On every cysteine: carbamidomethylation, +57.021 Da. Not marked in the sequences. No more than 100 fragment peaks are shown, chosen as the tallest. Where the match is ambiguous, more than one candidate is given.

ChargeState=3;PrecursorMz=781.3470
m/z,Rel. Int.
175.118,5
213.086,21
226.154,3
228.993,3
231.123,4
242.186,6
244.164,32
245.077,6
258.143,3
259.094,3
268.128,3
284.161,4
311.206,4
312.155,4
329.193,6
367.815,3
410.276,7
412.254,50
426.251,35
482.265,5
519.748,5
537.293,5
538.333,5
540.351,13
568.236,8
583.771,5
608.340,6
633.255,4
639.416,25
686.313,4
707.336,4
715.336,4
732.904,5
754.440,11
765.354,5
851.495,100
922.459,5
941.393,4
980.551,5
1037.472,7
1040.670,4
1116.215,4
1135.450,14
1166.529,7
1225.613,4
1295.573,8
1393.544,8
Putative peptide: KLS[Phospho]VQAS[Phospho]DEDEEPDVKPAPK (secure, 99%)
Chemical formula: C93H154N24O42P2
Calculated mass: 2341.0128 Da
Matched intensity: 78%
Order taken from the database: K1-L2, S3-A6, S7-E11, P17-A18, P19-K20
Interpreted peaks: internal PD at 213.086, y2-H2O at 226.154, b2 at 242.186, y2 at 244.164, internal DE at 245.077, internal EE at 259.094, b3-H3PO4 at 311.206, internal PDV at 312.155, b4-H3PO4 at 410.276, y4 at 412.254, y8^2 at 426.251, y9-NH3^2 at 482.265, internal PDVKP at 537.293, b5-H3PO4 at 538.333, y5 at 540.351, b10-H3PO4^2 at 568.236, internal PDVKPA at 608.340, y6 at 639.416, b6 at 707.336, y7 at 754.440, y8 at 851.495, y9 at 980.551, b10-H3PO4 at 1135.450, b12-H3PO4 at 1393.544

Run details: Taxonomy: Xenopus tropicalis. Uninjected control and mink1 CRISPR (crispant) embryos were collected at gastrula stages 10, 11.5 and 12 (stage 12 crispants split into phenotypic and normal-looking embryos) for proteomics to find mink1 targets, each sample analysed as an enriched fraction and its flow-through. Sample conditions: material: whole embryo lysate, soluble fraction; genotype: mink1 crispant; treatment: Cas9 with mink1 sgRNA injection; time: stage 12. Spectrometer: LTQ Orbitrap Elite.